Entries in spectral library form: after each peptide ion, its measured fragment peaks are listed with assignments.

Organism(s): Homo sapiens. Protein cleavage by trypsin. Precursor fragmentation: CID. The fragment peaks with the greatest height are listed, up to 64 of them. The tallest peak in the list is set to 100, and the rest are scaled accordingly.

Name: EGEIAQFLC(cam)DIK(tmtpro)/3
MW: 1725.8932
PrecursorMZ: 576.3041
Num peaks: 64
276.12 2
282.70 4 y2^2
316.15 2
340.22 3 y3^2
388.33 2
389.18 3
411.24 3 y4-H2O^2
420.24 20 y4^2
420.79 5
429.15 5
450.34 6
451.34 100
452.33 10
474.29 1
476.77 21 y5^2
477.31 7
482.19 2
500.23 6 b5
501.78 2
502.25 2
510.75 2
524.74 4
525.22 2
536.20 5
540.26 2
541.27 3
541.79 2 y6-NH3^2
550.31 45 y6^2
558.35 8
559.24 2
564.41 10 y2
567.21 4
567.84 11
582.19 2
610.26 2
611.20 3
614.33 8 y7^2
614.90 5
616.34 1
621.30 5
624.79 12
625.39 9
628.30 34 b6
629.26 7
630.37 4
638.27 3
638.76 31
639.27 23
639.82 2
649.24 2
649.81 10
650.38 7
679.40 7
706.39 2 y9^2
757.30 2
758.35 2 b7-NH3
775.35 15 b7
776.28 4
839.40 2
888.41 12
1048.47 4 b9
1049.44 1
1163.51 17 b10
1164.46 9
Match confidence: 99%